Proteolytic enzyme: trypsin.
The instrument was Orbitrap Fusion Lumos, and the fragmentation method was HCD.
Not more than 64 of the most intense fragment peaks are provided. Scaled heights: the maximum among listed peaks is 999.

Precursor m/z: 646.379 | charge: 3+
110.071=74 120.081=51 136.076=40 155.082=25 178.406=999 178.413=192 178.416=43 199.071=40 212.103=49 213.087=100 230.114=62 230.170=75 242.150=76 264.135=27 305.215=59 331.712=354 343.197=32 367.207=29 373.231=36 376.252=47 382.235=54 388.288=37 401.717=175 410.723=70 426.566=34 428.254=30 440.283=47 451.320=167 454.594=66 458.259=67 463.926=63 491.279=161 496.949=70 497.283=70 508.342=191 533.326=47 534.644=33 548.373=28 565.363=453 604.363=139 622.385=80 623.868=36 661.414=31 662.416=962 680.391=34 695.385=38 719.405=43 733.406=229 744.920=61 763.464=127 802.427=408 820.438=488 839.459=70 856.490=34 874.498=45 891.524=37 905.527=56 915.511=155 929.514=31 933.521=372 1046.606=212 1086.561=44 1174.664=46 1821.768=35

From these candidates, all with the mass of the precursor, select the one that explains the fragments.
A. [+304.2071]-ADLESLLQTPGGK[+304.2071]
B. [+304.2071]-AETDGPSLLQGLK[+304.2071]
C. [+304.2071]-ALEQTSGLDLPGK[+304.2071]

A, i.e. [+304.2071]-ADLESLLQTPGGK[+304.2071]. Matched b and y ions stand at 16 for A, 2 for B and 3 for C.

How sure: almost certain, 99%
Fragment annotation:
internal PG 155.082
internal PGG 212.103
internal QT 230.114
internal LQ 242.150
cleaved tag 305.215
y4++ 331.712
internal LQT 343.197
y5-H2O++ 373.231
b1 376.252
y5++ 382.235
y1 451.320
b2 491.279
y2 508.342
y3 565.363
b3 604.363
y4 662.416
b4 733.406
y5 763.464
b5-H2O 802.427
b5 820.438
y6-NH3 874.498
y6 891.524
a6 905.527
b6-H2O 915.511
b6 933.521
b7 1046.606
b8 1174.664